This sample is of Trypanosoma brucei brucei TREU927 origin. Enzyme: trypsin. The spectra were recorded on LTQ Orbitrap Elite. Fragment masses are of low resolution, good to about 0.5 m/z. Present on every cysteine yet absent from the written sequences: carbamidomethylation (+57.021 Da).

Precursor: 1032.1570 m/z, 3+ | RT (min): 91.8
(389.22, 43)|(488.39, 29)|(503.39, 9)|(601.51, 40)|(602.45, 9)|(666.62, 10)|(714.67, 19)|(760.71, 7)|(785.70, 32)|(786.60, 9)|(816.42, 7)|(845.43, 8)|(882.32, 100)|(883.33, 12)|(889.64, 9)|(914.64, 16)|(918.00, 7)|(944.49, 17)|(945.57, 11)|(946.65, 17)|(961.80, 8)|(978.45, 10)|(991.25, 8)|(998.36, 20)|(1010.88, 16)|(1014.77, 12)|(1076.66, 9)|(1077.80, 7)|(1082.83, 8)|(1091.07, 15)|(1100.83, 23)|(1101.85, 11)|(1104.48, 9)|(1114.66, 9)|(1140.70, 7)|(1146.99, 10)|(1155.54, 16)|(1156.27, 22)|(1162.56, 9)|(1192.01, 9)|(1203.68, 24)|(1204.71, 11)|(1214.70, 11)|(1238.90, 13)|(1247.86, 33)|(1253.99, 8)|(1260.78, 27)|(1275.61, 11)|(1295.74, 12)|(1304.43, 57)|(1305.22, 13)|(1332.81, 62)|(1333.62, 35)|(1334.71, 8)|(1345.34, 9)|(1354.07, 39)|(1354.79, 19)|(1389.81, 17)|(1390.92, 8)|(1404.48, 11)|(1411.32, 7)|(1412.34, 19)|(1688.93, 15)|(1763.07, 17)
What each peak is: {"882.32": "y14^2+", "1332.81": "b11", "1304.43": "b21^2+", "389.22": "y3", "601.51": "y5", "1354.07": "b22^2+", "1333.62": "b11 13C", "785.70": "y7", "488.39": "y4", "1260.78": "y10", "1203.68": "b10", "1100.83": "y9", "998.36": "b16^2+", "714.67": "y6", "946.65": "y15^2+", "1389.81": "y11", "1763.07": "y14", "944.49": "b8", "914.64": "y8", "1155.54": "b18^2+", "1091.07": "b17^2+", "945.57": "b8 13C", "1404.48": "b23^2+", "1204.71": "b10 13C", "1101.85": "y9 13C", "1104.48": "b9", "786.60": "y7 13C", "1390.92": "y11 13C", "918.00": "b15^2+", "816.42": "b7"}
Proposed peptide: FMADHTLQCVEPEFECWEALLVTLR, near certain
Modifications: only the fixed ones | Calculated mass: 3093.4398 Da | Precursor mass error: +3.0 ppm | Matched intensity: 66% | Bond coverage: 15 of 24 | From protein: Uncharacterized protein (Tb05.1P6.750, Q57ZP8) | Observed mass: 3093.449 Da | Order not shown by the fragments: F1-L7, P12-F14, L24-R25